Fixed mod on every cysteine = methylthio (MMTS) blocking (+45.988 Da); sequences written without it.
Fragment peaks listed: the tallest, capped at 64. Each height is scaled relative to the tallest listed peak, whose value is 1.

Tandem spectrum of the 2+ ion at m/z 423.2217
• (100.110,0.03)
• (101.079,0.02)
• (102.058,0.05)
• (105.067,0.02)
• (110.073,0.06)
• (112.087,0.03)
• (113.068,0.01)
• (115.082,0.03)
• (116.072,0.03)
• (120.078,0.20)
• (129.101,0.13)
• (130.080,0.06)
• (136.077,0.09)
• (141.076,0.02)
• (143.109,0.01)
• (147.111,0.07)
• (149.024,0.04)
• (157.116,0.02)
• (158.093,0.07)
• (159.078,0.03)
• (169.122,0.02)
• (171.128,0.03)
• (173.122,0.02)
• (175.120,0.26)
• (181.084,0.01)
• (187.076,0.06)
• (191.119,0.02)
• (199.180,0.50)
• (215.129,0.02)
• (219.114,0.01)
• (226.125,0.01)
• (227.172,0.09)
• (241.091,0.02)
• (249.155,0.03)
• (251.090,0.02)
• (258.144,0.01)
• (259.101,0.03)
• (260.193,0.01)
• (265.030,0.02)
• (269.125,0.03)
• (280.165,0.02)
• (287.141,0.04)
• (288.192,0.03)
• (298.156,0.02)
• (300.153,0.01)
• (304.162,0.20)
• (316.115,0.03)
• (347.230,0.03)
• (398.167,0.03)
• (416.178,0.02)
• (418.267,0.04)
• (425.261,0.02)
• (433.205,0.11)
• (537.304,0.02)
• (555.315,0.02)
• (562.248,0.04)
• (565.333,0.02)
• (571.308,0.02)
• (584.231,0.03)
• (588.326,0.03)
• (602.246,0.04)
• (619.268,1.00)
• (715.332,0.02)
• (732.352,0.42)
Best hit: ILGEEER
Posterior probability: 50%
Alternatives: LIGEEER 50%
Mass alone cannot separate the I and L versions.
Precursor neutral mass: 844.429 Da
Explained peaks for the leading candidate: immonium R-NH3 112.09, y1-NH3 158.09, y1 175.12, a2 199.18, b2 227.17, y2-NH3 287.14, y2 304.16, internal GEE 316.12, y3-NH3 416.18, y3 433.21, y4 562.25, y5-NH3 602.25, y5 619.27, y6-NH3 715.33, y6 732.35

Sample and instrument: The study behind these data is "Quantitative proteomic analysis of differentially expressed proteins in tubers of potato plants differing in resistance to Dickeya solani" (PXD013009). The sample was taken from Solanum tuberosum. Sample details: material: tuber tissue. Protein cleavage by trypsin. Spectra were acquired on Q Exactive.